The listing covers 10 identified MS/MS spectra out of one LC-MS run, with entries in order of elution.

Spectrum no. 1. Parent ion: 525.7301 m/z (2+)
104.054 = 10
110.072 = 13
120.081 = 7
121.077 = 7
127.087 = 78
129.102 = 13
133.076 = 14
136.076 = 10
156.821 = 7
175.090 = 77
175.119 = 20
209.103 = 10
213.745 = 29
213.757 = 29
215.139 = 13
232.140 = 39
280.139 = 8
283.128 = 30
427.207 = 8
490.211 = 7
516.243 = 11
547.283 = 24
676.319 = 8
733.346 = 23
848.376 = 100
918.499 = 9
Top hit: MEGGEVTGDR [0.90]
Formula: C40H67N13O18S; Protein's organism: Mus musculus; Observed mass: 1049.446 Da
Identified fragments:
104.054 = 10 (imm M)
110.072 = 13 (?)
120.081 = 7 (?)
121.077 = 7 (?)
127.087 = 78 (?)
129.102 = 13 (?)
133.076 = 14 (?)
136.076 = 10 (?)
156.821 = 7 (?)
175.090 = 77 (?)
175.119 = 20 (y1)
209.103 = 10 (?)
213.745 = 29 (?)
213.757 = 29 (?)
215.139 = 13 (?)
232.140 = 39 (?)
280.139 = 8 (?)
283.128 = 30 (?)
427.207 = 8 (?)
490.211 = 7 (?)
516.243 = 11 (?)
547.283 = 24 (y5)
676.319 = 8 (y6)
733.346 = 23 (y7)
848.376 = 100 (?)
918.499 = 9 (?)

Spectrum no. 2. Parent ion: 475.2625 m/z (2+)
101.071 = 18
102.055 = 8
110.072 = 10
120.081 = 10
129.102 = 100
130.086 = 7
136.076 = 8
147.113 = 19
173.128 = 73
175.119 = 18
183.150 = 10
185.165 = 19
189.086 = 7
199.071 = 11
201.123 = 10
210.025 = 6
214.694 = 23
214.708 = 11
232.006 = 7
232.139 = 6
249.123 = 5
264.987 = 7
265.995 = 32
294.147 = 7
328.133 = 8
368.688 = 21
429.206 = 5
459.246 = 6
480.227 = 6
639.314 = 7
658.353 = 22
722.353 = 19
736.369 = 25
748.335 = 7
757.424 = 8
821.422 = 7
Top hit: KVIEWM[+15.9949]K [0.90]
Formula: C44H72N10O11S; Protein's organism: Mus musculus; Observed mass: 948.510 Da
Identified fragments:
101.071 = 18 (?)
102.055 = 8 (imm E)
110.072 = 10 (?)
120.081 = 10 (?)
129.102 = 100 (y1-H2O)
130.086 = 7 (y1-NH3)
136.076 = 8 (?)
147.113 = 19 (y1)
173.128 = 73 (?)
175.119 = 18 (?)
183.150 = 10 (?)
185.165 = 19 (?)
189.086 = 7 (?)
199.071 = 11 (?)
201.123 = 10 (?)
210.025 = 6 (?)
214.694 = 23 (?)
214.708 = 11 (?)
232.006 = 7 (?)
232.139 = 6 (?)
249.123 = 5 (?)
264.987 = 7 (?)
265.995 = 32 (?)
294.147 = 7 (y2)
328.133 = 8 (?)
368.688 = 21 (?)
429.206 = 5 (?)
459.246 = 6 (?)
480.227 = 6 (y3)
639.314 = 7 (?)
658.353 = 22 (y5-CH4SO)
722.353 = 19 (y5)
736.369 = 25 (?)
748.335 = 7 (?)
757.424 = 8 (y6-CH4SO)
821.422 = 7 (y6)

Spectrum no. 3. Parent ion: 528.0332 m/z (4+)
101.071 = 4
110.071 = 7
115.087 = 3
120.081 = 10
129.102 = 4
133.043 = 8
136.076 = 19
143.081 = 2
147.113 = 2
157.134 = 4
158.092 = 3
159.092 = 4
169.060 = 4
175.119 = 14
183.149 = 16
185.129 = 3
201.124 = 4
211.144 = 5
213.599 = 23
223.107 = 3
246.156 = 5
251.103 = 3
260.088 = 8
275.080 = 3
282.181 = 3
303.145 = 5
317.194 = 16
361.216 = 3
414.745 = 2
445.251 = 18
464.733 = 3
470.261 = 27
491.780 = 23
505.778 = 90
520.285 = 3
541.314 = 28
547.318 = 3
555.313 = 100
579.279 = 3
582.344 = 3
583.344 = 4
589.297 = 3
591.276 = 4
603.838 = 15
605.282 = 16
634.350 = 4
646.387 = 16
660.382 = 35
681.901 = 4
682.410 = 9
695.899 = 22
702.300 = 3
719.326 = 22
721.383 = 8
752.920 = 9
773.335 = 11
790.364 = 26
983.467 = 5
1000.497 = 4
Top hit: RRQEQIQAVPIANC[+57.0215]QAAR [0.99]
Formula: C86H149N33O27S; Protein's organism: Mus musculus; Observed mass: 2108.104 Da
Identified fragments:
101.071 = 4 (imm Q)
110.071 = 7 (?)
115.087 = 3 (internal AA-CO)
120.081 = 10 (?)
129.102 = 4 (?)
133.043 = 8 (imm C(cam))
136.076 = 19 (?)
143.081 = 2 (internal AA)
147.113 = 2 (?)
157.134 = 4 (internal IA-CO)
158.092 = 3 (y1-NH3)
159.092 = 4 (?)
169.060 = 4 (?)
175.119 = 14 (y1)
183.149 = 16 (internal PI-CO)
185.129 = 3 (internal IA)
201.124 = 4 (?)
211.144 = 5 (internal PI)
213.599 = 23 (?)
223.107 = 3 (?)
246.156 = 5 (y2)
251.103 = 3 (?)
260.088 = 8 (?)
275.080 = 3 (internal NC[+57.0215])
282.181 = 3 (internal PIA)
303.145 = 5 (y5++)
317.194 = 16 (y3)
361.216 = 3 (?)
414.745 = 2 (?)
445.251 = 18 (y4)
464.733 = 3 (?)
470.261 = 27 (b7++)
491.780 = 23 (?)
505.778 = 90 (b8++)
520.285 = 3 (?)
541.314 = 28 (?)
547.318 = 3 (?)
555.313 = 100 (b9++)
579.279 = 3 (?)
582.344 = 3 (?)
583.344 = 4 (?)
589.297 = 3 (?)
591.276 = 4 (?)
603.838 = 15 (b10++)
605.282 = 16 (y5)
634.350 = 4 (?)
646.387 = 16 (?)
660.382 = 35 (b11++)
681.901 = 4 (?)
682.410 = 9 (?)
695.899 = 22 (b12++)
702.300 = 3 (y6-NH3)
719.326 = 22 (y6)
721.383 = 8 (?)
752.920 = 9 (b13++)
773.335 = 11 (y7-NH3)
790.364 = 26 (y7)
983.467 = 5 (y9-NH3)
1000.497 = 4 (y9)

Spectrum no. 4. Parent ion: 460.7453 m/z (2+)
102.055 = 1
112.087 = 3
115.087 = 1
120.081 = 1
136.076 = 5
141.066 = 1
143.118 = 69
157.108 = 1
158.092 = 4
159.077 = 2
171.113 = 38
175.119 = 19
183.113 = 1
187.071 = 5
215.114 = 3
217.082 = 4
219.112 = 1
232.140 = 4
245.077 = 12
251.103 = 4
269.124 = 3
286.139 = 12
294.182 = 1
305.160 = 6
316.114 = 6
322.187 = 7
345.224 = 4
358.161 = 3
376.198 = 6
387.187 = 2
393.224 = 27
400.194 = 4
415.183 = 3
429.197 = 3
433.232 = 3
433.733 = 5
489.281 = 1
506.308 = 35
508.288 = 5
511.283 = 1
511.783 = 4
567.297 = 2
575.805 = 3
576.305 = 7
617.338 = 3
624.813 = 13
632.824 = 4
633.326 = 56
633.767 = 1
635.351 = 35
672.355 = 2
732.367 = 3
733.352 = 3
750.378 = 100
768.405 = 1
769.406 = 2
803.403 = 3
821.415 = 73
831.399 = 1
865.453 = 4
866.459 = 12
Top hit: VADEIAFR [0.99]
Formula: C41H65N11O13; Protein's organism: Mus musculus; Observed mass: 919.476 Da
Identified fragments:
102.055 = 1 (imm E)
112.087 = 3 (imm R-NH3)
115.087 = 1 (?)
120.081 = 1 (imm F)
136.076 = 5 (?)
141.066 = 1 (?)
143.118 = 69 (a2)
157.108 = 1 (y1-H2O)
158.092 = 4 (y1-NH3)
159.077 = 2 (internal AD-CO)
171.113 = 38 (b2)
175.119 = 19 (y1)
183.113 = 1 (?)
187.071 = 5 (internal AD)
215.114 = 3 (?)
217.082 = 4 (internal DE-CO)
219.112 = 1 (internal AF)
232.140 = 4 (?)
245.077 = 12 (internal DE)
251.103 = 4 (?)
269.124 = 3 (?)
286.139 = 12 (b3)
294.182 = 1 (?)
305.160 = 6 (y2-NH3)
316.114 = 6 (internal ADE)
322.187 = 7 (y2)
345.224 = 4 (?)
358.161 = 3 (internal DEI)
376.198 = 6 (y3-NH3)
387.187 = 2 (a4)
393.224 = 27 (y3)
400.194 = 4 (?)
415.183 = 3 (b4)
429.197 = 3 (internal ADEI)
433.232 = 3 (?)
433.733 = 5 (?)
489.281 = 1 (y4-NH3)
506.308 = 35 (y4)
508.288 = 5 (?)
511.283 = 1 (?)
511.783 = 4 (?)
567.297 = 2 (?)
575.805 = 3 (?)
576.305 = 7 (?)
617.338 = 3 (y5-H2O)
624.813 = 13 (?)
632.824 = 4 (?)
633.326 = 56 (?)
633.767 = 1 (?)
635.351 = 35 (y5)
672.355 = 2 (?)
732.367 = 3 (y6-H2O)
733.352 = 3 (y6-NH3)
750.378 = 100 (y6)
768.405 = 1 (?)
769.406 = 2 (?)
803.403 = 3 (y7-H2O)
821.415 = 73 (y7)
831.399 = 1 (?)
865.453 = 4 (?)
866.459 = 12 (?)
Further peaks fit a co-eluting peptide: INERPPYYLGR (3+, m/z 459.91): y2 232.140, y3 345.224, y4 508.288, y6 768.405, y7 865.453

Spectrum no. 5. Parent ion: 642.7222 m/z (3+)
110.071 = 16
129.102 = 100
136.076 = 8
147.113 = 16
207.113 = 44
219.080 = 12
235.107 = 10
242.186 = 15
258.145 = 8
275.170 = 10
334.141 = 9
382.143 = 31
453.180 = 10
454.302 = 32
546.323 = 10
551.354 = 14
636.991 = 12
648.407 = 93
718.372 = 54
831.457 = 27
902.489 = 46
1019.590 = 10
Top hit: LKPKGNVGIGGSAVPPPPIK [0.90]
Formula: C89H152N24O23; Protein's organism: Mus musculus; Observed mass: 1925.145 Da
Identified fragments:
110.071 = 16 (?)
129.102 = 100 (y1-H2O)
136.076 = 8 (?)
147.113 = 16 (y1)
207.113 = 44 (?)
219.080 = 12 (?)
235.107 = 10 (?)
242.186 = 15 (b2)
258.145 = 8 (internal SAV)
275.170 = 10 (?)
334.141 = 9 (?)
382.143 = 31 (?)
453.180 = 10 (?)
454.302 = 32 (y4)
546.323 = 10 (?)
551.354 = 14 (y5)
636.991 = 12 (?)
648.407 = 93 (y6)
718.372 = 54 (?)
831.457 = 27 (?)
902.489 = 46 (?)
1019.590 = 10 (y11)

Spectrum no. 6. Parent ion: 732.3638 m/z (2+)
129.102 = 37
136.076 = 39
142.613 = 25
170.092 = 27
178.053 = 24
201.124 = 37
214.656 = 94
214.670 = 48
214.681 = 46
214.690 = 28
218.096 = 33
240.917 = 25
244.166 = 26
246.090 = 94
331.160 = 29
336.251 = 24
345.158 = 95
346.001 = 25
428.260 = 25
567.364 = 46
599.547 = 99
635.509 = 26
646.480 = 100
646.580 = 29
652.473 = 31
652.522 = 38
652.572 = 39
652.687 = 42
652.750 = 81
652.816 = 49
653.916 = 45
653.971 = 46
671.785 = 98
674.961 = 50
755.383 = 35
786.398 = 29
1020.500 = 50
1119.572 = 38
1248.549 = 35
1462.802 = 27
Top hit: NMVVYAGVEEQPK [0.90]
Formula: C64H102N16O21S; Protein's organism: Mus musculus; Observed mass: 1462.713 Da
Identified fragments:
129.102 = 37 (y1-H2O)
136.076 = 39 (imm Y)
142.613 = 25 (?)
170.092 = 27 (?)
178.053 = 24 (?)
201.124 = 37 (?)
214.656 = 94 (?)
214.670 = 48 (?)
214.681 = 46 (?)
214.690 = 28 (?)
218.096 = 33 (a2)
240.917 = 25 (?)
244.166 = 26 (y2)
246.090 = 94 (b2)
331.160 = 29 (?)
336.251 = 24 (?)
345.158 = 95 (b3)
346.001 = 25 (?)
428.260 = 25 (?)
567.364 = 46 (?)
599.547 = 99 (?)
635.509 = 26 (?)
646.480 = 100 (?)
646.580 = 29 (?)
652.473 = 31 (?)
652.522 = 38 (?)
652.572 = 39 (?)
652.687 = 42 (?)
652.750 = 81 (?)
652.816 = 49 (?)
653.916 = 45 (?)
653.971 = 46 (?)
671.785 = 98 (?)
674.961 = 50 (?)
755.383 = 35 (?)
786.398 = 29 (y7)
1020.500 = 50 (y9)
1119.572 = 38 (y10)
1248.549 = 35 (?)
1462.802 = 27 (?)

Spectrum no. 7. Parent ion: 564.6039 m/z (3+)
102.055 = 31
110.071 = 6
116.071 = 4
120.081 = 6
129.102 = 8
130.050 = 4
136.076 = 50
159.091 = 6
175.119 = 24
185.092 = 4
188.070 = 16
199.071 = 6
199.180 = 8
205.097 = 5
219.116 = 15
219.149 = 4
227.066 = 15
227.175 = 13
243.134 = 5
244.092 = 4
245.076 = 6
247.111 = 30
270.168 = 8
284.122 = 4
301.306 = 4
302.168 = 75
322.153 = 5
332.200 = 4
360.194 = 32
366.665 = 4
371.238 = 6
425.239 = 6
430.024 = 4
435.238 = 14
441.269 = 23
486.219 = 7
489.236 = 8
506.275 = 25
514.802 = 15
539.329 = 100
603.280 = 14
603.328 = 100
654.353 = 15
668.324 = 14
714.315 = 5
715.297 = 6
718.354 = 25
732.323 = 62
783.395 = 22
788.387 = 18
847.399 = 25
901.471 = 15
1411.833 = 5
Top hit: M[+15.9949]VIENELEDPAIM[+15.9949]R [0.99]
Formula: C70H118N18O26S2; Protein's organism: Mus musculus; Observed mass: 1690.790 Da
Identified fragments:
102.055 = 31 (imm E)
110.071 = 6 (?)
116.071 = 4 (?)
120.081 = 6 (?)
129.102 = 8 (?)
130.050 = 4 (?)
136.076 = 50 (?)
159.091 = 6 (?)
175.119 = 24 (y1)
185.092 = 4 (?)
188.070 = 16 (?)
199.071 = 6 (?)
199.180 = 8 (?)
205.097 = 5 (?)
219.116 = 15 (a2)
219.149 = 4 (?)
227.066 = 15 (internal ED-H2O)
227.175 = 13 (?)
243.134 = 5 (internal IE)
244.092 = 4 (internal EN)
245.076 = 6 (internal ED)
247.111 = 30 (b2)
270.168 = 8 (y5-CH4SO++)
284.122 = 4 (internal DPA)
301.306 = 4 (?)
302.168 = 75 (y5++)
322.153 = 5 (y2)
332.200 = 4 (a3)
360.194 = 32 (b3)
366.665 = 4 (?)
371.238 = 6 (y3-CH4SO)
425.239 = 6 (b4-CH4SO)
430.024 = 4 (?)
435.238 = 14 (y3)
441.269 = 23 (?)
486.219 = 7 (internal IENE)
489.236 = 8 (b4)
506.275 = 25 (y4)
514.802 = 15 (?)
539.329 = 100 (y5-CH4SO)
603.280 = 14 (b5)
603.328 = 100 (y5)
654.353 = 15 (y6-CH4SO)
668.324 = 14 (b6-CH4SO)
714.315 = 5 (b6-H2O)
715.297 = 6 (b6-NH3)
718.354 = 25 (y6)
732.323 = 62 (b6)
783.395 = 22 (y7-CH4SO)
788.387 = 18 (?)
847.399 = 25 (y7)
901.471 = 15 (?)
1411.833 = 5 (?)

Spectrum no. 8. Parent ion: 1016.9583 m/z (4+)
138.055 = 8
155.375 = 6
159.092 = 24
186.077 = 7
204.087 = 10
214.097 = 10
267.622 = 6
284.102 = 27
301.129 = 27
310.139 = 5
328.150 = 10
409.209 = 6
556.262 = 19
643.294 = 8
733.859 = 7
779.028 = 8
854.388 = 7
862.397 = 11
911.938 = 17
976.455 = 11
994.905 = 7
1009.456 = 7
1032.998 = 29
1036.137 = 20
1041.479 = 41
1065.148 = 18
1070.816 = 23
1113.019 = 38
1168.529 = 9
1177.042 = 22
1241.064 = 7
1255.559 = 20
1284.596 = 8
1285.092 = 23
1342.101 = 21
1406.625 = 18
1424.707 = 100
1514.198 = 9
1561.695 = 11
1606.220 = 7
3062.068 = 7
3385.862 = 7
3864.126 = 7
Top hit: WNPETVESPGGVEDSQQC[+57.0215]LEVEEGPEREQHQESLR [0.90]
Formula: C168H258N50O66S; Protein's organism: Mus musculus; Observed mass: 4063.804 Da
Identified fragments:
138.055 = 8 (?)
155.375 = 6 (?)
159.092 = 24 (imm W)
186.077 = 7 (?)
204.087 = 10 (?)
214.097 = 10 (?)
267.622 = 6 (?)
284.102 = 27 (b2-NH3)
301.129 = 27 (b2)
310.139 = 5 (internal PET-H2O)
328.150 = 10 (internal PET)
409.209 = 6 (?)
556.262 = 19 (internal PETVE)
643.294 = 8 (internal PETVES)
733.859 = 7 (?)
779.028 = 8 (?)
854.388 = 7 (?)
862.397 = 11 (y14++)
911.938 = 17 (y15++)
976.455 = 11 (y16++)
994.905 = 7 (?)
1009.456 = 7 (y8-NH3)
1032.998 = 29 (y17++)
1036.137 = 20 (?)
1041.479 = 41 (y27+++)
1065.148 = 18 (?)
1070.816 = 23 (?)
1113.019 = 38 (y18++)
1168.529 = 9 (y19-NH3++)
1177.042 = 22 (y19++)
1241.064 = 7 (y20++)
1255.559 = 20 (y33+++)
1284.596 = 8 (y21++)
1285.092 = 23 (y21++ iso1)
1342.101 = 21 (y22++)
1406.625 = 18 (y23++)
1424.707 = 100 (?)
1514.198 = 9 (?)
1561.695 = 11 (y27++)
1606.220 = 7 (?)
3062.068 = 7 (?)
3385.862 = 7 (?)
3864.126 = 7 (?)

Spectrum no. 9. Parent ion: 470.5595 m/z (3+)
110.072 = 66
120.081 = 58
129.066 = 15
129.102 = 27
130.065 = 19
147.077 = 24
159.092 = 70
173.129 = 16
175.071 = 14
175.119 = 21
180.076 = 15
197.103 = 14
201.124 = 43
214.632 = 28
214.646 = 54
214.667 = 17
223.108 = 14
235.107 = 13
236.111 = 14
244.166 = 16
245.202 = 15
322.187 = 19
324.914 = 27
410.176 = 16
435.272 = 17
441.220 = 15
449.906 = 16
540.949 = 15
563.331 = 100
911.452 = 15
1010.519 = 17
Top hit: SSTHM[+15.9949]TWGALFR [0.90]
Formula: C62H92N18O18S; Protein's organism: Mus musculus; Observed mass: 1408.657 Da
Identified fragments:
110.072 = 66 (imm H)
120.081 = 58 (imm F)
129.066 = 15 (internal GA)
129.102 = 27 (?)
130.065 = 19 (?)
147.077 = 24 (a2)
159.092 = 70 (imm W)
173.129 = 16 (?)
175.071 = 14 (b2)
175.119 = 21 (y1)
180.076 = 15 (?)
197.103 = 14 (?)
201.124 = 43 (?)
214.632 = 28 (?)
214.646 = 54 (?)
214.667 = 17 (?)
223.108 = 14 (?)
235.107 = 13 (?)
236.111 = 14 (?)
244.166 = 16 (?)
245.202 = 15 (?)
322.187 = 19 (y2)
324.914 = 27 (?)
410.176 = 16 (?)
435.272 = 17 (y3)
441.220 = 15 (?)
449.906 = 16 (?)
540.949 = 15 (?)
563.331 = 100 (y5)
911.452 = 15 (?)
1010.519 = 17 (?)

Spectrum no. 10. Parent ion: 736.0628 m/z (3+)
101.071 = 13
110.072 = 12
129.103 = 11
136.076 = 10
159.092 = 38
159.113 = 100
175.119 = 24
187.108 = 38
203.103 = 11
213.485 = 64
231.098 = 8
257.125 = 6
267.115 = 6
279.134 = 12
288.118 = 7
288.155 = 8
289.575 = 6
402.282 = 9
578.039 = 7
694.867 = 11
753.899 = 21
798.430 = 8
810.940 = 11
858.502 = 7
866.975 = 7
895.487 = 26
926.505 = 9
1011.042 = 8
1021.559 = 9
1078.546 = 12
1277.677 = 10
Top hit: SVTEGLLTQQQYEEVVVKR [0.99]
Formula: C96H160N26O33; Protein's organism: Mus musculus; Observed mass: 2205.167 Da
Identified fragments:
101.071 = 13 (imm Q)
110.072 = 12 (?)
129.103 = 11 (?)
136.076 = 10 (imm Y)
159.092 = 38 (?)
159.113 = 100 (a2)
175.119 = 24 (y1)
187.108 = 38 (b2)
203.103 = 11 (internal TE-CO)
213.485 = 64 (?)
231.098 = 8 (internal TE)
257.125 = 6 (internal QQ)
267.115 = 6 (?)
279.134 = 12 (?)
288.118 = 7 (internal TEG)
288.155 = 8 (b3)
289.575 = 6 (?)
402.282 = 9 (y3)
578.039 = 7 (?)
694.867 = 11 (y11-NH3++)
753.899 = 21 (y12++)
798.430 = 8 (?)
810.940 = 11 (?)
858.502 = 7 (y7)
866.975 = 7 (y14++)
895.487 = 26 (y15++)
926.505 = 9 (?)
1011.042 = 8 (?)
1021.559 = 9 (y8)
1078.546 = 12 (?)
1277.677 = 10 (y10)

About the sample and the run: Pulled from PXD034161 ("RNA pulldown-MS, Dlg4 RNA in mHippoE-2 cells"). The material is from Mus musculus. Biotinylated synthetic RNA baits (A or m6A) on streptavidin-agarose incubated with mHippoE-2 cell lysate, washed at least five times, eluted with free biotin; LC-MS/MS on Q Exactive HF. Proteolysis was carried out with trypsin. Instrument = Q Exactive HF.